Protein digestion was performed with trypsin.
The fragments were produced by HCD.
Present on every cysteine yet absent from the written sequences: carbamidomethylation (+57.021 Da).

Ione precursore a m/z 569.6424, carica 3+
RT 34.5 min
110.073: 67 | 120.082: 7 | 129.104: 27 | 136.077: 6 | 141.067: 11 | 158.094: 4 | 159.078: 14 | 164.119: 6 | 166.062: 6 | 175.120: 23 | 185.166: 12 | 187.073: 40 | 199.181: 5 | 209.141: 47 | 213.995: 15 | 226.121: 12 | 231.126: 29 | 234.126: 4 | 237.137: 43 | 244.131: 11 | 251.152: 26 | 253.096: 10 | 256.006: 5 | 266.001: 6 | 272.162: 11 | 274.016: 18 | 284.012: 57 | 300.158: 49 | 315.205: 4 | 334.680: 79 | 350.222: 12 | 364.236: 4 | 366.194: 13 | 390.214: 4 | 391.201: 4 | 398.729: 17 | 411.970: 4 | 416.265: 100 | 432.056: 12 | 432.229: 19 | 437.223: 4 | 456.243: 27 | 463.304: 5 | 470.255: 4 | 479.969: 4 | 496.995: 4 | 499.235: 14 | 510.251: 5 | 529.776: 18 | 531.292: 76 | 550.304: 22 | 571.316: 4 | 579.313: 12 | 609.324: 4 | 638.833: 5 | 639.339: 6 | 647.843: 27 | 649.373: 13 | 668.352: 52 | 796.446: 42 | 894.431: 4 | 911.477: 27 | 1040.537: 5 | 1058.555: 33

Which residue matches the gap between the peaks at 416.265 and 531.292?
Gap: 115.027 | Match: aspartate (D) | Residue mass: 115.027

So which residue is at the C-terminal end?
That is arginine (R).

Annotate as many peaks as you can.
y1 175.120, y4 416.265, y5 531.292, y6 668.352, y6(2+) 334.680, y9 1058.555, y9(2+) 529.776, y10(2+) 579.313, y11(2+) 647.843, b2 187.073, b3 300.158, b5 550.304, b6 649.373, b7 796.446, b7(2+) 398.729, b8 911.477, b8(2+) 456.243, y1-NH3 158.094, y7-NH3(2+) 390.214, y9-H2O 1040.537, y11-H2O(2+) 638.833, a2 159.078, a3 272.162, internal HV-CO 209.141, internal HV 237.137, internal N(deam)K 244.131, internal IH 251.152, internal HD 253.096, internal IHV 350.222, internal LIH 364.236, internal FN(deam)K 391.201, internal LIHV 463.304, internal HVFN(deam) 499.235, immonium H 110.073, immonium F 120.082, y11-H2O(2+) iso1 639.339

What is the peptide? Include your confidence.
  GELIHVFN(deam)KHDGALR: 99%

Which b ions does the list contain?
b2, b3, b5, b6, b7 and b8.

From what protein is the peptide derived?
Cytosolic 5'-nucleotidase 3A (NT5C3A, Q9H0P0), residues 244 to 258.

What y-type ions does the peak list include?
y1, y4, y5, y6, y9, y10 and y11.

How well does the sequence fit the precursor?
The expected m/z is 569.6373, making the error +9.0 ppm.